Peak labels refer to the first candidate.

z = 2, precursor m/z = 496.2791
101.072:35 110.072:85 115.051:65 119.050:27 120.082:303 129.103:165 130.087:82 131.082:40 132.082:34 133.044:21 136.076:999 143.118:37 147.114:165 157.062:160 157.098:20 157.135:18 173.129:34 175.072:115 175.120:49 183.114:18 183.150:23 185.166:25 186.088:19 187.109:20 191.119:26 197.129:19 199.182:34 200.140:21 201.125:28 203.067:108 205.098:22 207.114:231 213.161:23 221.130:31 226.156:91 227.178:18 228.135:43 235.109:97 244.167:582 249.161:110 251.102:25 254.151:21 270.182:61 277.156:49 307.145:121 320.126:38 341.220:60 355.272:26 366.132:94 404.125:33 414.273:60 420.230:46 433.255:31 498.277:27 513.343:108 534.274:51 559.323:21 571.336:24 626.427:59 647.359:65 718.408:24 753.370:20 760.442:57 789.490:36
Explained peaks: 129.103 -> y1-H2O, 130.087 -> y1-NH3, 136.076 -> imm Y, 147.114 -> y1, 157.098 -> int. VG, 175.072 -> a2, 185.166 -> int. LV-CO, 203.067 -> b2, 213.161 -> int. LV, 226.156 -> y2-H2O, 244.167 -> y2, 249.161 -> int. YL-CO, 270.182 -> int. LVG, 277.156 -> int. YL, 366.132 -> b3, 414.273 -> y4, 513.343 -> y5, 626.427 -> y6, 789.490 -> y7
Candidate peptides:
1. SDYLVGIPK - high
Mods: none | Mass error: +5.1 ppm | Matched intensity: 57% | Bond coverage: 6 of 8 | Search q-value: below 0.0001 | Protein match: rRNA methyltransferase 1, mitochondrial (CAALFM_C204820WA, A0A1D8PHA0) | Stretches of unproven order: S1-D2, G6-I7

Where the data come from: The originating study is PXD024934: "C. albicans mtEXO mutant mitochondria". Species sampled: Candida albicans. Recorded for this sample: material: isolated mitochondria; extract: FASP trypsin digest. The protease used was trypsin. The measurements used LTQ Orbitrap Elite as the mass spectrometer and HCD for fragmentation.